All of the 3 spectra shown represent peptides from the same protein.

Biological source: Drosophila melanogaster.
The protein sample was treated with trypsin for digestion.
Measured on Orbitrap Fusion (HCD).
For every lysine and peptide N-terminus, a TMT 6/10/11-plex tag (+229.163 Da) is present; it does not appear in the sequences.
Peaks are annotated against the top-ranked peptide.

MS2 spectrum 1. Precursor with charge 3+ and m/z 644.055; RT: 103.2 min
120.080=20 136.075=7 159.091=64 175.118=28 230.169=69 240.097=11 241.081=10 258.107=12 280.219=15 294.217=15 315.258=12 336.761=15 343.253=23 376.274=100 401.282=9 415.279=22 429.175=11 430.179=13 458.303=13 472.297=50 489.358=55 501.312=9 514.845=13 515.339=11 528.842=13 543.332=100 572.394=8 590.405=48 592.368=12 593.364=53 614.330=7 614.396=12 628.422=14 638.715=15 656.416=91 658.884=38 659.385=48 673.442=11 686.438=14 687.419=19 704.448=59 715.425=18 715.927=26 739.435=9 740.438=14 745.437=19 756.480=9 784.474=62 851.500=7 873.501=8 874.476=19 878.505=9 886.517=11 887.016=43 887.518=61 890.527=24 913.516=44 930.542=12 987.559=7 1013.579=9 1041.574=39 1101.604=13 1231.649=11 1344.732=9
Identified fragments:
  175.12 y1 +R
  501.31 y4 +VNL
  614.40 y5 +L
  745.44 y6 +M
  874.48 y7 +E
  987.56 y8 +I
  1101.60 y9 +N
  294.22 b1^2 +K
  415.28 b3^2 +IE
  472.30 b4^2 +N
  528.84 b5^2 +I
  593.36 b6^2 +E
  658.88 b7^2 +M
  715.43 b8^2 +L
  230.17 cleaved tag
  659.39 b7^2 isotope
  715.93 b8^2 isotope
Peptide: KIENIEMLVNLR
Probability correct: 99%

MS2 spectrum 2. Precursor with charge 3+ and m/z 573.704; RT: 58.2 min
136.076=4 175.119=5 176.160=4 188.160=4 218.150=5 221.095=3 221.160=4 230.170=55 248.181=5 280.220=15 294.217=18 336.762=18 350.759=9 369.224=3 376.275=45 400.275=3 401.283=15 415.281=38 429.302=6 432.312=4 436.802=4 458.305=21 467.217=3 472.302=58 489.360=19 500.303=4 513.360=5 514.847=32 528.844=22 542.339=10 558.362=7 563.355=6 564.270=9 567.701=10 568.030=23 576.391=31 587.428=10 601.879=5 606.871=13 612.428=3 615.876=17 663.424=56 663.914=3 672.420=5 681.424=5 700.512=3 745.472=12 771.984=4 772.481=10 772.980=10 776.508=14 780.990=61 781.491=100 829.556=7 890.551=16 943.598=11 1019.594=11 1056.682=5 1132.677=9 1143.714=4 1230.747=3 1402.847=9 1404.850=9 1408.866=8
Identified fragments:
  376.28 y1 +K
  489.36 y2 +L
  576.39 y3 +S
  663.42 y4 +S
  776.51 y5 +L
  890.55 y6 +N
  1019.59 y7 +E
  1132.68 y8 +I
  587.43 b1 +K
  294.22 b1^2
  700.51 b2 +I
  350.76 b2^2
  829.56 b3 +E
  415.28 b3^2
  943.60 b4 +N
  472.30 b4^2
  1056.68 b5 +L
  528.84 b5^2
  1143.71 b6 +S
  1230.75 b7 +S
  615.88 b7^2
  672.42 b8^2 +L
  563.36 b6-H2O^2
  606.87 b7-H2O^2
  567.70 parent-H2O^3
  568.03 parent-NH3^3
  230.17 cleaved tag
Peptide: KIENLSSLK
Probability correct: 99%

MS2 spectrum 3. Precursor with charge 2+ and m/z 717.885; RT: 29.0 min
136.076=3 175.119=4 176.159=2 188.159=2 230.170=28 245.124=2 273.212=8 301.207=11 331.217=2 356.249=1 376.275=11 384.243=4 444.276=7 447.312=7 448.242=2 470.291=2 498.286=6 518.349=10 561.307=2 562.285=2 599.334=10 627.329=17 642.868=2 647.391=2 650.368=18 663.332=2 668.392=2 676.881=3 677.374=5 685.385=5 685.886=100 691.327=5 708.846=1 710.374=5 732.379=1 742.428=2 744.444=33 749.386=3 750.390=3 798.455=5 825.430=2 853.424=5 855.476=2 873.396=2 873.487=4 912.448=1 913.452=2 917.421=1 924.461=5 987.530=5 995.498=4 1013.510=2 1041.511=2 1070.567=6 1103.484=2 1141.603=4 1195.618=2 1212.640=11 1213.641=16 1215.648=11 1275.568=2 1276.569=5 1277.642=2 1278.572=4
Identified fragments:
  376.28 y1 +K
  447.31 y2 +A
  518.35 y3 +A
  647.39 y4 +E
  744.44 y5 +P
  873.49 y6 +E
  987.53 y7 +N
  301.21 b1 +A
  448.24 b2 +M(+15.99)
  562.29 b3 +N
  691.33 b4 +E
  917.42 b6 +PE
  855.48 y6-H2O
  1070.57 y8-CH4SO
  384.24 b2-CH4SO
  498.29 b3-CH4SO
  627.33 b4-CH4SO
  853.42 b6-CH4SO
  924.46 b7-CH4SO
  995.50 b8-CH4SO
  273.21 a1
  663.33 a4
  685.89 parent-CH4SO^2
  230.17 cleaved tag
Peptide: AM(+15.99)NEPEAAK
Probability correct: 99%

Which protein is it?
Dynein axonemal assembly factor 1 homolog (sds22, Q9U3W5).

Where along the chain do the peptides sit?
AMNEPEAAK (7-15), KIENLSSLK (75-83), KIENIEMLVNLR (163-174).

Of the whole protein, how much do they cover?
In residues: 30 of 326, or 9%.